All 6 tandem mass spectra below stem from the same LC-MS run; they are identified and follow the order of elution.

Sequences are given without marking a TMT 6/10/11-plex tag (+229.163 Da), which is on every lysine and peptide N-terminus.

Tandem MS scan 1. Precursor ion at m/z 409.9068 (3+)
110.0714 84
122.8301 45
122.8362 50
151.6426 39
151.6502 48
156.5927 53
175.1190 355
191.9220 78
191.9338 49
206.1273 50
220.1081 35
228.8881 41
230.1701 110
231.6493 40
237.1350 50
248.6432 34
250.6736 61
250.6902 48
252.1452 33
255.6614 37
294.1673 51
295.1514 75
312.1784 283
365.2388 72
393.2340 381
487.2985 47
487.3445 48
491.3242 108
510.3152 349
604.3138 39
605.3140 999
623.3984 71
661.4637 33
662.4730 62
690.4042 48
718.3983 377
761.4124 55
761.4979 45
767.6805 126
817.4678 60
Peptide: YPDLVVHR
Probability correct: 0.99
Other contenders: -
Mods: only the fixed ones | Formula: C54[13C]4H91N14[15N]O14 | Calculated mass: 1226.6974 Da | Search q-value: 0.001
Ions assigned:
605.3140 b3
393.2340 b1
718.3983 b4
175.1190 y1
510.3152 y4
312.1784 y2
230.1701 tag ion
110.0714 immonium H
295.1514 y2-NH3
365.2388 a1
623.3984 y5
817.4678 b5
156.5927 y2++
294.1673 y2-H2O
237.1350 internal VH
206.1273 y3++
690.4042 a4
255.6614 y4++

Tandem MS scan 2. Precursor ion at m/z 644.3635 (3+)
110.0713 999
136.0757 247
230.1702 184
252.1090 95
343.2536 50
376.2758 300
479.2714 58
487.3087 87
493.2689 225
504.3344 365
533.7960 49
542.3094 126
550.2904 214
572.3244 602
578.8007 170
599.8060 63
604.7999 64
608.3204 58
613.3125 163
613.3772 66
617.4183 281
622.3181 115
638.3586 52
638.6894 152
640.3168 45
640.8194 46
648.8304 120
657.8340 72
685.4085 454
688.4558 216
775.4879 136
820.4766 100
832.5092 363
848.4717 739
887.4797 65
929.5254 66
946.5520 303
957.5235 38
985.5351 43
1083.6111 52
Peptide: INDIYHNGSALQK
Probability correct: 0.99
Other contenders: -
Mods: only the fixed ones | Formula: C80[13C]8H141N21[15N]2O25 | Calculated mass: 1930.0678 Da | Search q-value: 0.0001
Ions assigned:
110.0713 immonium H
848.4717 b5
572.3244 b3
685.4085 b4
504.3344 y2
832.5092 y6
946.5520 y7
376.2758 y1
617.4183 y3
136.0757 immonium Y
493.2689 b6++
688.4558 y4
550.2904 b7++
230.1702 tag ion
578.8007 b8++
613.3125 b9-H2O++
638.6894 precursor-NH3+++
775.4879 y5
542.3094 y8++
648.8304 b10-H2O++
622.3181 b9++
820.4766 a5
252.1090 internal HN
487.3087 y2-NH3
657.8340 b10++
929.5254 y7-NH3
1083.6111 y8
638.3586 precursor-H2O+++
343.2536 b1
533.7960 y8-NH3++
985.5351 b6

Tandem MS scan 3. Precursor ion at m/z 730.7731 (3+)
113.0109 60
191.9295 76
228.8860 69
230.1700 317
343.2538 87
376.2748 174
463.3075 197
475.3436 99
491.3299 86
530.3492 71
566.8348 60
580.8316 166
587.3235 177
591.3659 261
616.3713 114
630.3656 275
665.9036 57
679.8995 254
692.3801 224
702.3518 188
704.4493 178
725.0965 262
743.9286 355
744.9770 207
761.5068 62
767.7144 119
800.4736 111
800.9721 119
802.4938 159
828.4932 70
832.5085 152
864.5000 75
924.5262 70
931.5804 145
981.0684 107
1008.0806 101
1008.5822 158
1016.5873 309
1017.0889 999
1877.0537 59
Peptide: IEDDKTVVQIQSK
Probability correct: 0.99
Other contenders: -
Mods: only the fixed ones | Formula: C88[13C]12H171N20[15N]3O30 | Calculated mass: 2189.2876 Da | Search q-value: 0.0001
Ions assigned:
743.9286 b9++
230.1700 tag ion
630.3656 b7++
725.0965 precursor-NH3+++
591.3659 y3
679.8995 b8++
744.9770 y9++
463.3075 y2
702.3518 b4
704.4493 y4
587.3235 b3
376.2748 y1
580.8316 b6++
802.4938 y10++
832.5085 y5
931.5804 y6
800.9721 b10++ M+1
800.4736 b10++
343.2538 b1
864.5000 b11++
924.5262 y12++

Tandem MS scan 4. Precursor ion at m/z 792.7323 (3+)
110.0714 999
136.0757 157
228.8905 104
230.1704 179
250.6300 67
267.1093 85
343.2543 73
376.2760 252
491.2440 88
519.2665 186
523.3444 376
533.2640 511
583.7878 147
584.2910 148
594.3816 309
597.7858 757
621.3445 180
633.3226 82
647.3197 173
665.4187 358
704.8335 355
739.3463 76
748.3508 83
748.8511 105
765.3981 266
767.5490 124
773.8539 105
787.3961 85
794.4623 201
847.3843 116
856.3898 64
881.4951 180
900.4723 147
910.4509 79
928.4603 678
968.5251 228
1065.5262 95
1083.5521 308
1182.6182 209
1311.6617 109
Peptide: LYDGSYHEVDSSEAAFK
Probability correct: 0.99
Other contenders: -
Mods: only the fixed ones | Formula: C101[13C]8H160N22[15N]2O35 | Calculated mass: 2375.1687 Da | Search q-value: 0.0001
Ions assigned:
110.0714 immonium H
597.7858 b8++
928.4603 b6
533.2640 b7++
523.3444 y2
665.4187 y4
704.8335 b10++
594.3816 y3
1083.5521 y8
765.3981 b5
376.2760 y1
968.5251 y7
1182.6182 y9
794.4623 y5
621.3445 b3
881.4951 y6
230.1704 tag ion
647.3197 b9++
136.0757 immonium Y
900.4723 a6
847.3843 b13-H2O++
1311.6617 y10
748.8511 b11++ M+1
1065.5262 b7
267.1093 internal HE
748.3508 b11++
910.4509 b6-H2O
739.3463 b11-H2O++
343.2543 b1
856.3898 b13++

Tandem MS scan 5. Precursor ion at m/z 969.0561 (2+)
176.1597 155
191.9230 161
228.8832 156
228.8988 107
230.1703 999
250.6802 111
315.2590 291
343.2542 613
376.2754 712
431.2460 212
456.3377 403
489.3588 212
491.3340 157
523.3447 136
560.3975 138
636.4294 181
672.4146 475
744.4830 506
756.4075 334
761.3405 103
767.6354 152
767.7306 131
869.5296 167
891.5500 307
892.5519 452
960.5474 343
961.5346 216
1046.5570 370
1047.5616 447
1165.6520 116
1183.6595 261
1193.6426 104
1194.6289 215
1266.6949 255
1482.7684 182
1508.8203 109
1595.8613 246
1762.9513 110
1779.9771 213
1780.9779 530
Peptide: IITDTGTDFPSALK
Probability correct: 0.99
Other contenders: -
Mods: only the fixed ones | Formula: C82[13C]8H147N17[15N]2O27 | Calculated mass: 1936.0923 Da | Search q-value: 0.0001
Ions assigned:
230.1703 tag ion
376.2754 y1
343.2542 b1
744.4830 y5
672.4146 b4
1047.5616 b8 M+1
456.3377 b2
1046.5570 b8
960.5474 precursor-NH3++
891.5500 y6
315.2590 a1
489.3588 y2
560.3975 y3

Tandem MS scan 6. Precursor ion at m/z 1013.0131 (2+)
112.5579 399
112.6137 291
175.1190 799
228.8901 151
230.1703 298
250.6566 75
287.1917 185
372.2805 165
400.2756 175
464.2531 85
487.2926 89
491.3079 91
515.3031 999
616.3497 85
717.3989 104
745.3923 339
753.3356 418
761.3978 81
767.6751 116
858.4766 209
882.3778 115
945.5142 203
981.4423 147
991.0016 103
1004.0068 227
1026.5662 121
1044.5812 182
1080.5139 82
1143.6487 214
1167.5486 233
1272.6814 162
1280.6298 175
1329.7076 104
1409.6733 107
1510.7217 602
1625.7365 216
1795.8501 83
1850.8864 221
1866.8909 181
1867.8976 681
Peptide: GIDTELSVVEGMQFDR
Probability correct: 0.99
Other contenders: -
Mods: only the fixed ones | Formula: C84[13C]4H142N21[15N]O30S | Calculated mass: 2024.0087 Da | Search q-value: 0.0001
Ions assigned:
515.3031 b3
175.1190 y1
1510.7217 y13
753.3356 y6
745.3923 b5
230.1703 tag ion
1167.5486 y10
1004.0068 precursor-H2O++
1625.7365 y14
1143.6487 b9
858.4766 b6
945.5142 b7
287.1917 b1
1044.5812 b8
1280.6298 y11
400.2756 b2
372.2805 a2
1272.6814 b10
981.4423 y8
1026.5662 b8-H2O
882.3778 y7
1409.6733 y12
1329.7076 b11
717.3989 a5
616.3497 b4
1080.5139 y9

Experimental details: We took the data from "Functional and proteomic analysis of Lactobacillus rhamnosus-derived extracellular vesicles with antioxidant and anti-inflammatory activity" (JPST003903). The analysed material came from Lacticaseibacillus rhamnosus. The study compares the proteomes of naturally secreted extracellular vesicles (EVs) and artificially generated cell-derived vesicles (CDVs) from a water kefir isolate of Lactobacillus rhamnosus. The vesicle types were also compared in antioxidant and anti-inflammatory cell assays. Six samples were TMT 6-plex labelled and pooled into one LC-MS/MS run. Vesicles lysed in 8 M urea, reduced with DTT, alkylated with iodoacetamide, trypsin digested, C18 desalted, TMT 6-plex labelled and pooled; nano-LC on PepMap C18 50 cm, 180 min gradient, Orbitrap Exploris 480. Experimental condition: strain: BS-Pro-8 (KCTC 15876BP); material: bacterial vesicles (extracellular vesicles and cell-derived vesicles, pooled); method: TMT 6-plex, nano-LC C18, Orbitrap Exploris 480; tmt channels: extracellular vesicles and cell-derived vesicles. Digest: trypsin. Ion dissociation was performed by HCD.